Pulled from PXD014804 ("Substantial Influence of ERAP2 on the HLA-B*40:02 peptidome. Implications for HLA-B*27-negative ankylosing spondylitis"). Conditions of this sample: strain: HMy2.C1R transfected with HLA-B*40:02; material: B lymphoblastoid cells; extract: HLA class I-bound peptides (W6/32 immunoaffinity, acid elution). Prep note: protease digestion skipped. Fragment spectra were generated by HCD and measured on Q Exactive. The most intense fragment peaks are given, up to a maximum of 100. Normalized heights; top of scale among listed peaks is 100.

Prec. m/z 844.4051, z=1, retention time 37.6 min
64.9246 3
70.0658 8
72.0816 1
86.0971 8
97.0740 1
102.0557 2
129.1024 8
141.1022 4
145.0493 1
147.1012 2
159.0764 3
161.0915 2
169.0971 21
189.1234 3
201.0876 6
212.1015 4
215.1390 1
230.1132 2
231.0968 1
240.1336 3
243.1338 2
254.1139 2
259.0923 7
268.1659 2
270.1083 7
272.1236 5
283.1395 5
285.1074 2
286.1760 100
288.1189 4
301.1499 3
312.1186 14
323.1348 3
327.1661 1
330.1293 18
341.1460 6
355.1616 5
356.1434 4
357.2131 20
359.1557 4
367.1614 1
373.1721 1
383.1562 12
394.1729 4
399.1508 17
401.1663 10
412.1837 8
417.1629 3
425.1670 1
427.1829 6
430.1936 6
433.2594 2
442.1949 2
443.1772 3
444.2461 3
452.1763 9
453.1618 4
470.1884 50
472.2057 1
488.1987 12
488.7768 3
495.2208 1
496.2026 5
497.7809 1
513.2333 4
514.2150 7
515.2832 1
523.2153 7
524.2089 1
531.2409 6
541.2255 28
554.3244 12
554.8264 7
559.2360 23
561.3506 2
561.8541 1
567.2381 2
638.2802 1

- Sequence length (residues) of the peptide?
  Its length is 9 residues.

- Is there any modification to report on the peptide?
  No.

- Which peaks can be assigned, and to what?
  70.0658: Imm-P, 72.0816: Imm-V, 102.0557: a1, 141.1022: AP-CO internal, 159.0764: AS internal, 169.0971: AP internal, 189.1234: y2, 201.0876: EA internal, 212.1015: AAS-H2O internal, 230.1132: AAS internal, 231.0968: a2, 240.1336: APA internal, 254.1139: EAA-H2O internal, 259.0923: b2, 268.1659: y3-H2O, 272.1236: EAA internal, 286.1760: y3, 301.1499: AASA internal, 327.1661: ASAP internal, 330.1293: b3, 357.2131: y4, 359.1557: EAAS internal, 373.1721: a4, 383.1562: b4-H2O, 401.1663: b4, 444.2461: y5, 470.1884: b5-H2O, 488.1987: b5, 515.2832: y6, 531.2409: a6, 541.2255: b6-H2O, 559.2360: b6, 638.2802: b7-H2O

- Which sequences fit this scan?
  EEAASAPAV
Conf.: near certain, 99%

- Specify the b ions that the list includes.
  b2, b3, b4, b5 and b6.

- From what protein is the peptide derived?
  Caprin-1 (CAPRIN1, Q14444), residues 260 to 268.

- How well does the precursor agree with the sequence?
  Theoretical m/z 844.4047; mass error +0.5 ppm.